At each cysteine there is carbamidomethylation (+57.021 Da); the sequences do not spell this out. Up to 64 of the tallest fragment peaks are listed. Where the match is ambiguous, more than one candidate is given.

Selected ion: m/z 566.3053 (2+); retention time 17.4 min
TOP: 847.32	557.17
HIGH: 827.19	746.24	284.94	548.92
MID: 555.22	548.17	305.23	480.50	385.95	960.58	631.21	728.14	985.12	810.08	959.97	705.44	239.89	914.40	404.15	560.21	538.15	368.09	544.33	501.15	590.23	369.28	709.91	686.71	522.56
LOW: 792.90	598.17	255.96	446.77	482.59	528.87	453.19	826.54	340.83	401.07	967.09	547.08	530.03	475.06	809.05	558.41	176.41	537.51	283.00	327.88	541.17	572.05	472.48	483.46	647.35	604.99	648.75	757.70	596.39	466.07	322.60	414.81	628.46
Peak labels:
- 305.23: y3 +SAK
- 404.15: y4 +V
- 560.21: y6 +GV
- 631.21: y7 +A
- 746.24: y8 +D
- 847.32: y9 +T
- 960.58: y10 +I
- 480.50: y10(2+)
- 284.94: b3 +GNI
- 385.95: b4 +T
- 501.15: b5 +D
- 572.05: b6 +A
- 728.14: b8 +GV
- 827.19: b9 +V
- 914.40: b10 +S
- 985.12: b11 +A
- 368.09: b4-18
- 555.22: b6-17
- 810.08: b9-17
- 557.17: parent-18(2+)
Suggested sequence: GNITDAGVVSAK, probability 99%
Modified residues: none; Formula: C47H82N14O18; Calculated mass: 1130.5932 Da; Precursor mass error: +2.6 ppm; Intensity explained: 65%; Bond coverage: 9 of 11; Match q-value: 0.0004; Protein match: Argininosuccinate synthase (argG, A0A2T5IMJ8); Taxon: Trichococcus patagoniensis; Precursor neutral mass: 1130.596 Da

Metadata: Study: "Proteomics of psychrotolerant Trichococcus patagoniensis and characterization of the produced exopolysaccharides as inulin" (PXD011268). Organism: Trichococcus patagoniensis. The protease here was trypsin. Precursors were fragmented using CID; instrument: LTQ Orbitrap. The fragment scans are low resolution (about ±0.5 m/z).